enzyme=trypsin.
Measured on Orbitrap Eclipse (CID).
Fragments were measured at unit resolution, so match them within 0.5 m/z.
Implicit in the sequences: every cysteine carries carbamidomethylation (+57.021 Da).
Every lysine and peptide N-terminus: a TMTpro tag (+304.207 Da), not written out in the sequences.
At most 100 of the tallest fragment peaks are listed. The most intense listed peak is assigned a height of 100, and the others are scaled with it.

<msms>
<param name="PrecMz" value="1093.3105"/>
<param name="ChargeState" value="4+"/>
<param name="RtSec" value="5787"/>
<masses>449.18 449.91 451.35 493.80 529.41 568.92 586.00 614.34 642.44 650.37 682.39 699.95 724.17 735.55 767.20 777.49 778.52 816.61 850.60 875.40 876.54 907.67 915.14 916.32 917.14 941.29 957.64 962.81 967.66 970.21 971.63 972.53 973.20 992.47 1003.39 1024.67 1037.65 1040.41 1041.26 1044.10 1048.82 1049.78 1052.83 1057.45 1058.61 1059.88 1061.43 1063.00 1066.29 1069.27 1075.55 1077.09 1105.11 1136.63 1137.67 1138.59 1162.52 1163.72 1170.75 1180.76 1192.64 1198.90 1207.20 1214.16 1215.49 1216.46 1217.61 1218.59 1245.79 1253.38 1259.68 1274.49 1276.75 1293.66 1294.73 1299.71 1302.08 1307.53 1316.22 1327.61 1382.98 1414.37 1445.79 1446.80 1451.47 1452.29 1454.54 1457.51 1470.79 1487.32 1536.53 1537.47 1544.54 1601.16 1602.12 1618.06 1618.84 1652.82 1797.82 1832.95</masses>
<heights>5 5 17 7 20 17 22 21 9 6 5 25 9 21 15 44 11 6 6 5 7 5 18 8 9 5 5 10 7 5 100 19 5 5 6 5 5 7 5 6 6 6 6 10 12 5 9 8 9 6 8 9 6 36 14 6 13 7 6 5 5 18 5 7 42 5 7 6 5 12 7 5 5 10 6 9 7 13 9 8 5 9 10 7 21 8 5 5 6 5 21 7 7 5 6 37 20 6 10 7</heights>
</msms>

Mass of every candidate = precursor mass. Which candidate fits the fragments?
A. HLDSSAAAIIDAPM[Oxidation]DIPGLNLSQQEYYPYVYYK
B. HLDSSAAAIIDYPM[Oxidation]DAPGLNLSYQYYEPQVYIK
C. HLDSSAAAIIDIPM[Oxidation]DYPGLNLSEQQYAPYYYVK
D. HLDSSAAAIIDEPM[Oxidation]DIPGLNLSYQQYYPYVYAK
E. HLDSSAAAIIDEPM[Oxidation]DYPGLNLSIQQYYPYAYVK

Option A. Counting the matched b and y ions gives 32 for A, 13 for B, 17 for C, 17 for D and 16 for E.

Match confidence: 99%
Ion assignments: y1 = 451.35, b7(2+) = 493.80, b8(2+) = 529.41, y6(2+) = 568.92, b9(2+) = 586.00, y2 = 614.34, b10(2+) or a3 = 642.44, y7(2+) = 650.37, b11(2+) = 699.95, b12(2+) = 735.55, y3 = 777.49, y3 iso1 = 778.52, y4 = 876.54, b15(2+) = 915.14, b16(2+) = 971.63, y13(2+) = 1024.67, b8 = 1057.45, b19(2+) = 1105.11, y6 = 1136.63, y6 iso1 = 1137.67, b20(2+) = 1162.52, b9 = 1170.75, y17(2+) = 1215.49, b22-H2O(2+) = 1253.38, y7 = 1299.71, b25-H2O(2+) or y8-NH3 = 1445.79, y21(2+) = 1451.47, b26(2+) = 1536.53, b27(2+) = 1618.06, b30(2+) = 1797.82